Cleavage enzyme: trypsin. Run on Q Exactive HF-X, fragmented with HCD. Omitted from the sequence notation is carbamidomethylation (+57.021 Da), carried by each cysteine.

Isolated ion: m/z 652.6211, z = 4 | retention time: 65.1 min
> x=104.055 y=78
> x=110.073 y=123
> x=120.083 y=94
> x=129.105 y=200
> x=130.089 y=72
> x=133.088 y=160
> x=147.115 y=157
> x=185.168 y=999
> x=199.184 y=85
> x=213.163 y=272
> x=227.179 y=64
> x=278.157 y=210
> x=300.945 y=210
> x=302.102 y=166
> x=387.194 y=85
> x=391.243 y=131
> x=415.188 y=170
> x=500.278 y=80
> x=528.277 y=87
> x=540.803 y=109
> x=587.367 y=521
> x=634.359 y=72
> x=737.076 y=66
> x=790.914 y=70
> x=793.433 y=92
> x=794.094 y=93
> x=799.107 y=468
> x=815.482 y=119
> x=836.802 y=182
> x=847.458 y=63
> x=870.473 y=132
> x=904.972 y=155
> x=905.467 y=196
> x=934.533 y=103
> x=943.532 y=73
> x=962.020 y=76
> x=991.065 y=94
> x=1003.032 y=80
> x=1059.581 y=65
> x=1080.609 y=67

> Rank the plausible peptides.
VLGEDILKVDAFLNHQIDPVLMK (0.99)

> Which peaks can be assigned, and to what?
104.055 M immonium
110.073 H immonium
120.083 F immonium
129.105 y1-H2O
130.089 y1-NH3
147.115 y1
185.168 a2
199.184 internal IL-CO
213.163 b2
227.179 internal IL
278.157 y2
302.102 internal GED
391.243 y3
415.188 internal LGED
540.803 y9 2+
587.367 y5
799.107 y21 3+
815.482 y7
836.802 y22 3+
870.473 y15 2+
991.065 y17 2+
1059.581 b19 2+
1080.609 y9